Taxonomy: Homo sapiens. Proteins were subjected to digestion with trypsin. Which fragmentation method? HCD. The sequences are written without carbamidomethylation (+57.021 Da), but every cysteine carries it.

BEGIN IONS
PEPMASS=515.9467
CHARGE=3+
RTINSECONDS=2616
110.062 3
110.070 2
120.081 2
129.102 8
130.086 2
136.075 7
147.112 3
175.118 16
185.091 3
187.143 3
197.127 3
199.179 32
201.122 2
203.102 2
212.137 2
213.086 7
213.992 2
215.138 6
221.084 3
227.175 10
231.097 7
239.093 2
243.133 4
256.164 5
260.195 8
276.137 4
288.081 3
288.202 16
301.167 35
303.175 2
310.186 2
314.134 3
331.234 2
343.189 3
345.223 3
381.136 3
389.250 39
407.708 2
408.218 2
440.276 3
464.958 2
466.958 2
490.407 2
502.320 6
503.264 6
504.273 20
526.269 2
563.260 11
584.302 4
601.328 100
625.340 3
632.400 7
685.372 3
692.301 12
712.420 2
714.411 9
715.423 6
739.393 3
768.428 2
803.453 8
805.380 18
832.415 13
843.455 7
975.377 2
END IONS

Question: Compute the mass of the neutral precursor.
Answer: Taking the proton mass 1.00728 off the m/z and then multiplying by 3 gives 1544.818 Da.

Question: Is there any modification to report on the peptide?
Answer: Yes. Reportable: oxidation on M1.

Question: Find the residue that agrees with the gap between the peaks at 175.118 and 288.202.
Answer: Between the peaks lies a gap of 113.084, matching leucine or isoleucine (L/I), for which the residue mass is 113.084.

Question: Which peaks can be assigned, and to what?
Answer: 175.118 (y1 +R), 288.202 (y2 +L), 389.250 (y3 +T), 504.273 (y4 +D), 601.328 (y5 +P), 301.167 (y5(2+)), 714.411 (y6 +I), 843.455 (y7 +E), 276.137 (b2 +M(ox)K), 503.264 (b4 +IN), 832.415 (b7 +VTE), 584.302 (y5-NH3), 212.137 (b2-CH4SO), 243.133 (b4-H2O(2+)), 685.372 (b6-H2O), 343.189 (b6-H2O(2+)), 407.708 (b7-H2O(2+)), 185.091 (PD-CO internal), 187.143 (TL-CO internal), 197.127 (TL-H2O internal), 201.122 (VT internal), 203.102 (TE-CO internal), 213.086 (PD internal), 215.138 (TL internal), 231.097 (TE internal), 314.134 (PDT internal)

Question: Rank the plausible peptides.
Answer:
- M(ox)KINVTEIPDTLR	0.99

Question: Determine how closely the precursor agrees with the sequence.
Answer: The error is -3.2 ppm, given a calculated m/z of 515.9484.

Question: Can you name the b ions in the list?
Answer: b2, b4 and b7.

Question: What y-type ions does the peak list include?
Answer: y1, y2, y3, y4, y5, y6 and y7.

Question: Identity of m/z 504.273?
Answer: mz=504.273; ion=y4; description=the last 4 residues (DTLR), charge 1+